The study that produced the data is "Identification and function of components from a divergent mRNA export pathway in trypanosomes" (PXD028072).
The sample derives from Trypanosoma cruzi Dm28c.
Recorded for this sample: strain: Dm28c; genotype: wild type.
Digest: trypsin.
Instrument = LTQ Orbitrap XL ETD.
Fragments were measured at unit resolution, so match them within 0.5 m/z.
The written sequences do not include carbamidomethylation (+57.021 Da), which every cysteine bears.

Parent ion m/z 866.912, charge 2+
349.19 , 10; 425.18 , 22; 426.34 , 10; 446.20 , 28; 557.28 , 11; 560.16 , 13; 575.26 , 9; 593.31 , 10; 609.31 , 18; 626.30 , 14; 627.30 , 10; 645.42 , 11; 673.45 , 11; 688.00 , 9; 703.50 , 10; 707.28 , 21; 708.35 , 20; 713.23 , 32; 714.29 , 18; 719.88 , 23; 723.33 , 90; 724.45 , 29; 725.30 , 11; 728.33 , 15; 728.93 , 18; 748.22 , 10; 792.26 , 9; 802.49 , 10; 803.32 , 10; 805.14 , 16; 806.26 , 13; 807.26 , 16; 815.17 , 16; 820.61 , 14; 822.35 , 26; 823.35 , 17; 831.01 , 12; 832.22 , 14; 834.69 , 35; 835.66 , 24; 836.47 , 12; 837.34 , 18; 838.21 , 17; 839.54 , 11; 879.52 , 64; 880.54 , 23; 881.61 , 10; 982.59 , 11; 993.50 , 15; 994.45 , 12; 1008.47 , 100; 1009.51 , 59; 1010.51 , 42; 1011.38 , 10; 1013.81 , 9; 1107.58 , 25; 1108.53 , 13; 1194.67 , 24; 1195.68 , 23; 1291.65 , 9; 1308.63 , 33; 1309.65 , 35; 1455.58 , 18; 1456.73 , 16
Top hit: NYFNSVEGVNYGELK
Probability correct: 99%
PTMs: none
Formula: C78H113N19O26
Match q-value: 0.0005
Protein match: Mitochondrial RNA binding complex 1 subunit (TCDM_03925, V5BHU4)
Observed mass: 1731.809 Da
Order not shown by the fragments: N1-Y2, G12-K15
Identified fragments: [(425.18, "b3"), (446.20, "y4"), (609.31, "y5"), (626.30, "b5"), (707.28, "b6-H2O"), (723.33, "y6"), (724.45, "y6 isotope"), (725.30, "b6"), (728.33, "y13^2+"), (822.35, "y7"), (823.35, "y7 isotope"), (837.34, "b7-NH3"), (879.52, "y8"), (880.54, "y8 isotope"), (993.50, "b9-NH3"), (994.45, "b9-NH3 isotope"), (1008.47, "y9"), (1009.51, "y9 isotope"), (1107.58, "y10"), (1108.53, "y10 isotope"), (1194.67, "y11"), (1195.68, "y11 isotope"), (1291.65, "y12-NH3"), (1308.63, "y12"), (1455.58, "b13-H2O or y13")]